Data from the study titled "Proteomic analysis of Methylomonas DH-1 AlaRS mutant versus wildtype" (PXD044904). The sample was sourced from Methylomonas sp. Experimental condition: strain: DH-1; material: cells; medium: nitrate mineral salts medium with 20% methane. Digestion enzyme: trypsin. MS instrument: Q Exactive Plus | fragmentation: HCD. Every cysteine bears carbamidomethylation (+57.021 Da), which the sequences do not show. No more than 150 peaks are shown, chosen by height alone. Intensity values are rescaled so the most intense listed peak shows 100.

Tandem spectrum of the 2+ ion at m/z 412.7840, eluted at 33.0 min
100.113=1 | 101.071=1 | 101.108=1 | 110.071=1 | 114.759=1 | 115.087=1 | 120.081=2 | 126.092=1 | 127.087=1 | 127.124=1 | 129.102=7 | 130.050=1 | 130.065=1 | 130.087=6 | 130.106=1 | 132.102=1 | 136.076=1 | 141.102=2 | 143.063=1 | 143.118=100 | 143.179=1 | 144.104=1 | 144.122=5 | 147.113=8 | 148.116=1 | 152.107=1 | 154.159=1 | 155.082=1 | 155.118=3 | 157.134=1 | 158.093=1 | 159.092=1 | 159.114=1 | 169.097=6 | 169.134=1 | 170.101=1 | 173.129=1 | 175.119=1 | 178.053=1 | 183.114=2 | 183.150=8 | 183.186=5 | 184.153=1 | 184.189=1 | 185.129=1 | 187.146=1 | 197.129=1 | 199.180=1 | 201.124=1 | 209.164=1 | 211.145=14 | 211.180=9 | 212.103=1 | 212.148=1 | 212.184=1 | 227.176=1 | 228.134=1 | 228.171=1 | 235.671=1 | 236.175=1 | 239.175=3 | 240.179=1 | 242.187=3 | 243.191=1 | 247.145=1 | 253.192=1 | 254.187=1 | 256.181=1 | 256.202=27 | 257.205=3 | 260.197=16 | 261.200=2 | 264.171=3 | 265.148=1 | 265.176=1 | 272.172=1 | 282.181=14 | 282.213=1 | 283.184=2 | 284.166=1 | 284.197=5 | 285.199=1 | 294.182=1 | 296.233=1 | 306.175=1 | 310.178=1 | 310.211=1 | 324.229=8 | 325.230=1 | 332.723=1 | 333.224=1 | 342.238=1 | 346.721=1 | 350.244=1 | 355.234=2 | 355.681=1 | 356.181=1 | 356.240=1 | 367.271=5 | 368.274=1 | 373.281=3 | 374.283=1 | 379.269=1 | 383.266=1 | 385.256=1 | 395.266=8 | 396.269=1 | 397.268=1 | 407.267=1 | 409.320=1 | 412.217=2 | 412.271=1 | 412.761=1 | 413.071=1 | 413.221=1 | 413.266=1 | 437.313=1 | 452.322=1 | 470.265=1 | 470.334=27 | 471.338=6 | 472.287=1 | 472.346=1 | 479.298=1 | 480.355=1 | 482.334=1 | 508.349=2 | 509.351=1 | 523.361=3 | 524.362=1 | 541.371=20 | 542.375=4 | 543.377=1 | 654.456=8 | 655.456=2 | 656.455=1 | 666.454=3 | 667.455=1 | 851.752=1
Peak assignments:
* 101.11 = immonium K
* 129.10 = y1-H2O
* 130.09 = y1-NH3
* 141.10 = int. AP-CO
* 143.12 = a2
* 144.12 = a2 13C
* 147.11 = y1
* 148.12 = y1 13C
* 157.13 = int. LA-CO
* 169.10 = int. AP
* 170.10 = int. AP 13C
* 183.15 = int. PL-CO
* 184.15 = int. PL-CO 13C
* 185.13 = int. LA
* 199.18 = int. IL-CO
* 211.15 = int. PL
* 212.15 = int. PL 13C
* 227.18 = int. IL
* 235.67 = y4++
* 236.18 = y4++ 13C
* 242.19 = y2-H2O
* 243.19 = y2-H2O 13C
* 256.20 = a3
* 257.21 = a3 13C
* 260.20 = y2
* 261.20 = y2 13C
* 282.18 = int. LAP
* 283.18 = int. LAP 13C
* 284.20 = b3
* 285.20 = b3 13C
* 324.23 = int. PLL
* 325.23 = int. PLL 13C
* 355.23 = b4
* 356.24 = b4 13C
* 373.28 = y3
* 374.28 = y3 13C
* 395.27 = int. ILAP
* 396.27 = int. ILAP 13C
* 452.32 = y4-H2O
* 470.33 = y4
* 471.34 = y4 13C
* 541.37 = y5
* 542.38 = y5 13C
* 543.38 = y5 13C2
* 654.46 = y6
* 655.46 = y6 13C
* 656.46 = y6 13C2
Leading candidate: GILAPLLK (99%)
Chemical formula: C40H73N9O9
Theoretical neutral mass: 823.5531 Da
Precursor error: +0.4 ppm
Share of listed intensity explained: 80%
Bonds covered: 6 of 7
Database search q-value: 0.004
From protein: Shikimate dehydrogenase (NADP(+)) (aroE, A0A291IEL1)
Precursor neutral mass: 823.553 Da